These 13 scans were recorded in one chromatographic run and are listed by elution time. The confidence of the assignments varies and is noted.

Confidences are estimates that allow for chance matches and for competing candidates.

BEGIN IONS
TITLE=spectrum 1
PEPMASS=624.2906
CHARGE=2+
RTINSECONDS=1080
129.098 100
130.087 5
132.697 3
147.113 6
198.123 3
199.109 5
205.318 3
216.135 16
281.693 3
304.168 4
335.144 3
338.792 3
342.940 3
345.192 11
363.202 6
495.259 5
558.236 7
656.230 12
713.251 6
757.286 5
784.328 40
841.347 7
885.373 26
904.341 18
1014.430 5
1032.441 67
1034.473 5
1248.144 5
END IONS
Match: SKFTPEQC(+57.02)TK + a sodium ion in place of a proton (+21.982 Da) (site open)
How sure: 40%
Peak annotations: 1032.441 y8, 784.328 y6, 885.373 y7, 216.135 b2, 345.192 b3-H2O, 363.202 b3, 147.113 y1, 1014.430 y8-H2O, 199.109 b2-NH3, 130.087 y1-NH3, 198.123 b2-H2O

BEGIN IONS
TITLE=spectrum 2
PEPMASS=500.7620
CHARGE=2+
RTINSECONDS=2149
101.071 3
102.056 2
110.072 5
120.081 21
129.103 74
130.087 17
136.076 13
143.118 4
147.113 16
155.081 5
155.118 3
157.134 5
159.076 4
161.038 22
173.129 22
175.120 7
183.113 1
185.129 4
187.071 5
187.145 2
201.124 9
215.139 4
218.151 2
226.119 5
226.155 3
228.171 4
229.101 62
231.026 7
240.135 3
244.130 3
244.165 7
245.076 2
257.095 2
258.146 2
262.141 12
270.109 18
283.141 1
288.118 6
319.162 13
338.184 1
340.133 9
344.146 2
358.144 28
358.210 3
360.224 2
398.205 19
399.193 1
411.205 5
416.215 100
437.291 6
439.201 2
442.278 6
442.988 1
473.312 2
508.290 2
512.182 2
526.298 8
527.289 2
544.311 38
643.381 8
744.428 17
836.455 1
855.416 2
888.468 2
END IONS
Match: C(+39.99)ITVKPGDK
How sure: 75%
Peak annotations: 416.215 y4, 129.103 y1-H2O, 229.101 a2, 544.311 y5, 358.144 b3, 173.129 TV-CO internal, 398.205 y4-H2O, 270.109 PGD internal, 130.087 y1-NH3, 744.428 y7, 147.113 y1, 319.162 y3, 262.141 y2, 201.124 TV internal, 340.133 b3-H2O, 526.298 y5-H2O, 643.381 y6, 155.081 PG internal, 228.171 VK internal, 215.139 IT internal, 226.155 KP internal, 244.130 y2-H2O, 439.201 b4-H2O, 527.289 y5-NH3, 187.145 IT-CO internal, 257.095 b2, 183.113 TV-H2O internal, 399.193 y4-NH3

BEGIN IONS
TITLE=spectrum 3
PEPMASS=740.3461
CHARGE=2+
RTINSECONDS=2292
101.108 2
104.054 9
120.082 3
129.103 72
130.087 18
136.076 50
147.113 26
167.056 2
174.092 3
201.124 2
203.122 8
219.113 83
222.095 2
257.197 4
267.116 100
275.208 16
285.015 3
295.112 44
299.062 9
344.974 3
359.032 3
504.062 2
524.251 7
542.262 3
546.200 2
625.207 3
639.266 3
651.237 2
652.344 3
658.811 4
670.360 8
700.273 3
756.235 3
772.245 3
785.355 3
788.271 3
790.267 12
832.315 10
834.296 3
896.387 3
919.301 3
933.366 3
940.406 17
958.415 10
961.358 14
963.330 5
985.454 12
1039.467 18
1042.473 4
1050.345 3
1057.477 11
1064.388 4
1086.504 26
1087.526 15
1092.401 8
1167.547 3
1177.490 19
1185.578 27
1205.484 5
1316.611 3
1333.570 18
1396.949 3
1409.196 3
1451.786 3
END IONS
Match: YMVTAEDEMLKK with a sodium ion in place of a proton (+21.982 Da); the site is not settled
How sure: 90%
Peak annotations: 267.116 a2, 129.103 y1-H2O, 136.076 imm. Y, 295.112 b2, 1185.578 y10, 147.113 y1, 1086.504 y9, 1177.490 a10, 130.087 y1-NH3, 1333.570 b11, 275.208 y2, 961.358 b8, 985.454 y8, 104.054 imm. M, 1092.401 b9, 670.360 y5, 524.251 E(+21.98)MLK internal, 1205.484 b10, 658.811 y11++, 257.197 y2-H2O, 1167.547 y10-H2O, 933.366 a8, 1316.611 y11, 652.344 y5-H2O, 101.108 imm. K, 201.124 VT internal

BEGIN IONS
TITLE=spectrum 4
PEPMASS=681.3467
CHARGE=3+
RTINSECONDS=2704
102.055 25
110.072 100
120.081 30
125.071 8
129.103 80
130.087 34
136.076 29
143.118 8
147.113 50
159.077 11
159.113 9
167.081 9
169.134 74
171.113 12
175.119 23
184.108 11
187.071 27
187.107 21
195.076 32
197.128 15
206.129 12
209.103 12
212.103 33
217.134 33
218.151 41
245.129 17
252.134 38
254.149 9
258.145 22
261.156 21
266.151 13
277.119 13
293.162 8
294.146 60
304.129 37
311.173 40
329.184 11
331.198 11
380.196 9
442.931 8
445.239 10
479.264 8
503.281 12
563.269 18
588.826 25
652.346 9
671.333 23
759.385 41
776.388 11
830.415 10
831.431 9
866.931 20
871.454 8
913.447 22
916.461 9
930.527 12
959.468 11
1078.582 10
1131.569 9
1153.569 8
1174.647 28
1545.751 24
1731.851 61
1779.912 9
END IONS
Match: none found

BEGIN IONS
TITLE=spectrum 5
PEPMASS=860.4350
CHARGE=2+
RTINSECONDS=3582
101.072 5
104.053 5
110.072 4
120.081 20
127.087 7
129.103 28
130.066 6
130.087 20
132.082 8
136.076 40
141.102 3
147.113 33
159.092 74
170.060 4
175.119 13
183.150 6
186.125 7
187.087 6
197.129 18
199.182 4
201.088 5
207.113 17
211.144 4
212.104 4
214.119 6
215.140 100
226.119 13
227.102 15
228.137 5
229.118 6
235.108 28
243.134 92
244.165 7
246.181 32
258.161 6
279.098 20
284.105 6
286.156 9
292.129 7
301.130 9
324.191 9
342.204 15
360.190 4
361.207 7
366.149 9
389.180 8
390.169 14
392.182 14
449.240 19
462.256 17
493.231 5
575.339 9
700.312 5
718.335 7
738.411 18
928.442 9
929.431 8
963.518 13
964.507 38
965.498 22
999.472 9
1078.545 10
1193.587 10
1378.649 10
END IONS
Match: ELVWNN(+0.98)PQYITDVK
How sure: 65%
Alternatives: ELVWNNPQ(+0.98)YITDVK - 25%
Peak annotations (best match): 215.140 a2, 243.134 b2, 159.092 imm. W, 136.076 imm. Y, 147.113 y1, 246.181 y2, 129.103 y1-H2O, 130.087 y1-NH3, 738.411 y6, 462.256 y4, 342.204 b3, 226.119 PQ internal, 963.518 y8, 1378.649 y11, 1078.545 y9, 286.156 VW internal, 301.130 WN internal, 324.191 b3-H2O, 575.339 y5, 389.180 PQY internal, 361.207 y3, 292.129 QY internal, 258.161 VW-CO internal, 493.231 YITD internal, 101.072 imm. Q

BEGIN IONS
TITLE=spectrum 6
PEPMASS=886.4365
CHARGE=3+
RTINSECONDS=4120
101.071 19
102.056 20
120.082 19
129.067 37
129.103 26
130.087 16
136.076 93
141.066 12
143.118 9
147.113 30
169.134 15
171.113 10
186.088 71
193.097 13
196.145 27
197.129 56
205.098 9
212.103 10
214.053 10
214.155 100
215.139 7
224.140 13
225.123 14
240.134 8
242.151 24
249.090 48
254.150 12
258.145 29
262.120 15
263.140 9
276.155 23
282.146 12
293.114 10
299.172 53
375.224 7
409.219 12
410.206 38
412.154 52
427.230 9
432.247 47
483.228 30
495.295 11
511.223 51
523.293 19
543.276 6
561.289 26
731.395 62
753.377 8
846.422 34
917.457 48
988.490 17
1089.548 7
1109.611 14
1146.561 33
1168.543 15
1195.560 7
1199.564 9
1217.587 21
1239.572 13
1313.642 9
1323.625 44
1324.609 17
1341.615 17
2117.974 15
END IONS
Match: QIGQILTSEGYEVAGTAADGLEGVEK plus a sodium ion in place of a proton (+21.982 Da), site not determined
How sure: 90%
Peak annotations: 214.155 a2, 136.076 imm. Y, 186.088 GQ internal, 731.395 y7, 197.129 LT-H2O internal, 299.172 b3, 917.457 y9, 432.247 y4, 1323.625 b12-H2O, 410.206 b4-NH3, 129.067 AG internal, 846.422 y8, 1146.561 y12, 147.113 y1, 258.145 y2-H2O, 561.289 y5, 129.103 y1-H2O, 242.151 b2, 276.155 y2, 1217.587 y13, 102.056 imm. E, 523.293 b5-NH3, 101.071 a1, 988.490 y10, 1324.609 b12-NH3, 1341.615 b12, 130.087 y1-NH3, 2117.974 y21, 225.123 b2-NH3, 224.140 b2-H2O, 409.219 b4-H2O, 282.146 b3-NH3, 171.113 IG internal, 427.230 b4, 1199.564 y24-H2O++, 1313.642 a12, 143.118 IG-CO internal, 215.139 LT internal, 375.224 y3, 1089.548 y11, 543.276 y5-H2O

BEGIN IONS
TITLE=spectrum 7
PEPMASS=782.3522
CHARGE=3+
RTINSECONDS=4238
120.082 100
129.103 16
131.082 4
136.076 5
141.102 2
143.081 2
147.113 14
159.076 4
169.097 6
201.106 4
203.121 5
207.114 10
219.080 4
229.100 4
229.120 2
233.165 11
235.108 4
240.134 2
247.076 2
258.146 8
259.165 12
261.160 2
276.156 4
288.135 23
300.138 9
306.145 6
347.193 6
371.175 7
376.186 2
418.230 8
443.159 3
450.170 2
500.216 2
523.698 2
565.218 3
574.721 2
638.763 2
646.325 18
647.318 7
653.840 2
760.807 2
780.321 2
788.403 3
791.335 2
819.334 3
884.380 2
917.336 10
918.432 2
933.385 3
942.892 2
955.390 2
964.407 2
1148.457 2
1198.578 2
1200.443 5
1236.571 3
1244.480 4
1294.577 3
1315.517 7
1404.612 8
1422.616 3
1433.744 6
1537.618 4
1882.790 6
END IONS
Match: ASFIDMVDETPAIEAAPMAAEK and a calcium ion in place of two protons (+37.947 Da), position not fixed by the fragments
How sure: 90%
Peak annotations: 120.082 imm. F, 288.135 b3-H2O, 646.325 y6, 129.103 y1-H2O, 147.113 y1, 233.165 FI-CO internal, 207.114 SF-CO internal, 917.336 b8, 300.138 APM internal, 258.146 y2-H2O, 418.230 y4, 371.175 AAPM internal, 1315.517 b12, 169.097 PA internal, 306.145 b3, 347.193 y3, 1244.480 b11, 276.156 y2, 229.100 PM internal, 131.082 a2, 235.108 SF internal, 201.106 y4-NH3++, 219.080 DM-CO internal, 159.076 b2, 788.403 y8, 247.076 DM internal, 240.134 AAP internal, 791.335 y15++, 141.102 PA-CO internal, 500.216 PMAAE internal, 955.390 y18-NH3++, 261.160 FI internal, 376.186 FID internal, 143.081 AA internal, 229.120 ID internal

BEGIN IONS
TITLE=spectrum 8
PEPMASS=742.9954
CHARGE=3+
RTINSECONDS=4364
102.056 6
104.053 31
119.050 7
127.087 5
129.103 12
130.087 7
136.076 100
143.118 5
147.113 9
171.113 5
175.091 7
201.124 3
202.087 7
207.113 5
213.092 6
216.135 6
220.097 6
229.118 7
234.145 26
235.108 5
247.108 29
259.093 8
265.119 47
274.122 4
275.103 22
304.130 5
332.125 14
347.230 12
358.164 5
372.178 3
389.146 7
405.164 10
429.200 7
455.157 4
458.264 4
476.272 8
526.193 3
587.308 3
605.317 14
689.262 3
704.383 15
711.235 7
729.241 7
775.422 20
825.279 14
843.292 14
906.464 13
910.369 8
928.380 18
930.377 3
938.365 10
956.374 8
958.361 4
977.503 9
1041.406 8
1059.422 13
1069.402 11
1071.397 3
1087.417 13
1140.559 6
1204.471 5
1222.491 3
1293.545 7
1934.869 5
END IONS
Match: EYGGAGGDNLMYAMAVEELSK, carrying a sodium ion in place of a proton (+21.982 Da) at an undetermined site
How sure: 90%
Peak annotations: 136.076 imm. Y, 265.119 a2, 104.053 imm. M, 234.145 y2, 275.103 b2-H2O, 775.422 y7, 928.380 a10, 704.383 y6, 825.279 b9-H2O, 605.317 y5, 332.125 b3-H2O, 843.292 b9, 1087.417 b11, 1059.422 a11, 906.464 y8, 129.103 y1-H2O, 347.230 y3, 1069.402 b11-H2O, 938.365 b10-H2O, 147.113 y1, 977.503 y9, 476.272 y4, 259.093 EE internal, 956.374 b10, 729.241 b8, 389.146 b4-H2O, 429.200 AVEE internal, 229.118 VE internal, 711.235 b8-H2O, 130.087 y1-NH3, 1140.559 y10, 216.135 y2-H2O, 102.056 a1, 358.164 VEE internal, 171.113 AV internal, 207.113 YA-CO internal, 143.118 AV-CO internal, 235.108 YA internal, 1934.869 y19, 458.264 y4-H2O, 274.122 AMA internal, 587.308 y5-H2O, 372.178 EEL internal, 201.124 LS internal

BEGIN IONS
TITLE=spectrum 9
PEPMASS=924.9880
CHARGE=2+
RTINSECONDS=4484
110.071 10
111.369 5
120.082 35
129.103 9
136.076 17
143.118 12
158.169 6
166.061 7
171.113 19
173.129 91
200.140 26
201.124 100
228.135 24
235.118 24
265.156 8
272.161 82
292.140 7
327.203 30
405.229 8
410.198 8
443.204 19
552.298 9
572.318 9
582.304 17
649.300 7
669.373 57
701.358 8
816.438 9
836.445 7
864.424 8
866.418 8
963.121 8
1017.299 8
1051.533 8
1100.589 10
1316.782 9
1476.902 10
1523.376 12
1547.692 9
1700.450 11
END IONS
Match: SIAVNTYGLNFPHGLFV
How sure: 90%
Mass error: +2.4 ppm
Order not fixed by the main ion series: S1-I2, V4-Y7, G8-N10, H13-L15, F16-V17
Peak annotations: 201.124 b2, 173.129 a2, 272.161 b3, 669.373 y6, 120.082 imm. F, 200.140 LN-CO internal, 235.118 PH internal, 228.135 LN internal, 171.113 AV internal, 136.076 imm. Y, 143.118 AV-CO internal, 1100.589 y10, 110.071 imm. H, 552.298 PHGLF internal, 572.318 y5, 816.438 y7, 265.156 y2, 292.140 PHG internal

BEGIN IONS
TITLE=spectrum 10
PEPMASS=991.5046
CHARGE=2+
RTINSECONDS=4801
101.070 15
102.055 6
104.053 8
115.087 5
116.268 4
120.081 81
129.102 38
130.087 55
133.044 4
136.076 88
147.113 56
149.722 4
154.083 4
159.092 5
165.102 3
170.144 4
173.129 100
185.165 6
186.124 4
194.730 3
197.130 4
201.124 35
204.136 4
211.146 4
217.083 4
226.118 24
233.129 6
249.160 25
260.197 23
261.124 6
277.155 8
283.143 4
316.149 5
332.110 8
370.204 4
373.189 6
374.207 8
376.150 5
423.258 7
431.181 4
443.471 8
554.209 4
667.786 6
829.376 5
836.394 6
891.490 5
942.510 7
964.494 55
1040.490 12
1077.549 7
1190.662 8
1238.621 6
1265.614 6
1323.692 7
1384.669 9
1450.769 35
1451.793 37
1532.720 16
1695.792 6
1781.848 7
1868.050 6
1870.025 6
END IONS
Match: no reliable match

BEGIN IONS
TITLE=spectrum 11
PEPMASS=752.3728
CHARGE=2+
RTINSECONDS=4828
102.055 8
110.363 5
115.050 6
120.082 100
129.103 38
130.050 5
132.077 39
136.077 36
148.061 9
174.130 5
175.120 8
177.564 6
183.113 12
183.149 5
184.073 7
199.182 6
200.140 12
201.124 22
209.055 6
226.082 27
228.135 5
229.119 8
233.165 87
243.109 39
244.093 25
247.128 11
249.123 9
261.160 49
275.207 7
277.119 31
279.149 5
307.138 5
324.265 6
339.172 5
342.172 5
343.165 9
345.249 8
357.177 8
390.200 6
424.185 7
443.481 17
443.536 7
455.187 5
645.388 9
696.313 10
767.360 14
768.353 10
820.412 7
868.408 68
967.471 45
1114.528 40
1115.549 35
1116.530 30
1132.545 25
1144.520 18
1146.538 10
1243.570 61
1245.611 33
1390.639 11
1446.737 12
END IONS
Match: IFEFVTAANELVE with a sodium ion in place of a proton (+21.982 Da) (unlocalised)
How sure: 90%
Peak annotations: 120.082 imm. F, 233.165 a2, 868.408 y8, 1243.570 y11, 261.160 b2, 967.471 y9, 1114.528 y10, 277.119 FE internal, 1116.530 a10, 201.124 VT internal, 1144.520 b10, 767.360 y7, 183.113 VT-H2O internal, 1390.639 y12, 247.128 y2, 696.313 y6, 249.123 FE-CO internal, 148.061 y1, 102.055 imm. E, 229.119 y2-H2O, 424.185 FEF internal, 390.200 b3, 130.050 y1-H2O

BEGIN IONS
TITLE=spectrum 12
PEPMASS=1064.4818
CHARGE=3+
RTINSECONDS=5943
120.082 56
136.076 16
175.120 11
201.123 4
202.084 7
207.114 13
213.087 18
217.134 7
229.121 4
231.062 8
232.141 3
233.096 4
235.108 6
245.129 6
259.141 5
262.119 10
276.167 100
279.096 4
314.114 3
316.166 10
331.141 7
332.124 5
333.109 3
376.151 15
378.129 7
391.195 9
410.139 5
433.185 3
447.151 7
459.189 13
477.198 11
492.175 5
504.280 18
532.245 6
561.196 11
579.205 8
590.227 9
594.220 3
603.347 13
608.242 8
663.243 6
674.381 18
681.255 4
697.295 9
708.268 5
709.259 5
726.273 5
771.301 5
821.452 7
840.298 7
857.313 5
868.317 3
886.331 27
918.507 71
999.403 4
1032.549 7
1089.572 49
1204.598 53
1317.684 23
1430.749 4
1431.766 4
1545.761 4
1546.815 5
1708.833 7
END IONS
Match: DDFNSFMPDYTM(+15.99)YDLIDGNPFAVLDTR picked at isotope +3
How sure: 85%
Order not fixed by the main ion series: P8-D14
Peak annotations: 276.167 y2, 918.507 y8, 120.082 imm. F, 1204.598 y11, 1089.572 y10, 1317.684 y12, 213.087 PD internal, 504.280 y4, 674.381 y6, 136.076 imm. Y, 376.151 PDY internal, 207.114 SF-CO internal, 603.347 y5, 175.120 y1, 561.196 b5-H2O, 477.198 PDYT internal, 316.166 PFA internal, 262.119 FN internal, 391.195 y3, 579.205 b5, 231.062 b2, 217.134 PF-CO internal, 821.452 y7, 378.129 b3, 840.298 b7-NH3, 202.084 NS internal, 1032.549 y9, 245.129 PF internal, 235.108 SF internal, 708.268 b6-H2O, 492.175 b4, 259.141 y2-NH3, 726.273 b6, 857.313 b7, 229.121 DL internal, 279.096 DY internal, 201.123 DL-CO internal, 1430.749 y13

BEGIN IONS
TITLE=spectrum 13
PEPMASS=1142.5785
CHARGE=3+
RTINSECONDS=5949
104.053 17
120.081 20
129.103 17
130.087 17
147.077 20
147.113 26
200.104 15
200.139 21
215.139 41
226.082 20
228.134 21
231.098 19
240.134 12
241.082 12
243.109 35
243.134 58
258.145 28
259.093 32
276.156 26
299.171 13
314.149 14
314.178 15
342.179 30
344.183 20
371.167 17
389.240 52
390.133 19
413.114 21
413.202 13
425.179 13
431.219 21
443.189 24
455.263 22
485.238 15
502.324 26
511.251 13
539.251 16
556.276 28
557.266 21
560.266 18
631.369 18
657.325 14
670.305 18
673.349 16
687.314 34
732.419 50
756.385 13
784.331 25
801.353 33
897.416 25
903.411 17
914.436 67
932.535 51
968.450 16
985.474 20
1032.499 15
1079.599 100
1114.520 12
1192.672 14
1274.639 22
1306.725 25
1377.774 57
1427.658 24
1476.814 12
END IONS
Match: IENQAMNIAQSSSAIEQ(+0.98)MVANIFSITEILEK picked at isotope +2
How sure: 40%
Alternatives: IENQAMNIAQ(+0.98)SSSAIEQMVANIFSITEILEK picked at isotope +2 - 35%; IENQAMNIAQSSSAIEQMVANIFSITEILEK picked at isotope +3 - 10%
Peak annotations (best match): 1079.599 y9, 914.436 b8, 243.134 b2, 1377.774 y12, 389.240 y3, 932.535 y8, 732.419 y6, 215.139 a2, 243.109 NQ internal, 687.314 b6, 801.353 b7, 259.093 EQ(+0.98) internal, 556.276 b5, 258.145 y2-H2O, 147.113 y1, 502.324 y4, 276.156 y2, 784.331 b7-NH3, 897.416 b8-NH3, 1306.725 y11, 443.189 ENQA internal, 1427.658 b14-H2O, 200.139 NI-CO internal, 228.134 NI internal, 985.474 b9, 344.183 ITE internal, 120.081 imm. F, 231.098 TE internal, 390.133 EQ(+0.98)M internal, 631.369 y5, 104.053 imm. M, 129.103 y1-H2O, 130.087 y1-NH3, 539.251 b5-NH3, 968.450 b9-NH3, 200.104 QA internal, 485.238 b4, 314.149 NQA internal, 1192.672 y10, 299.171 NIA internal, 241.082 EQ(+0.98)-H2O internal, 1476.814 y13

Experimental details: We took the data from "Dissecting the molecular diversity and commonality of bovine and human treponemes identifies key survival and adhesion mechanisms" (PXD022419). Recorded for this sample: material: cell pellet. Enzyme used for proteolysis: trypsin. Analysis was carried out on Q Exactive.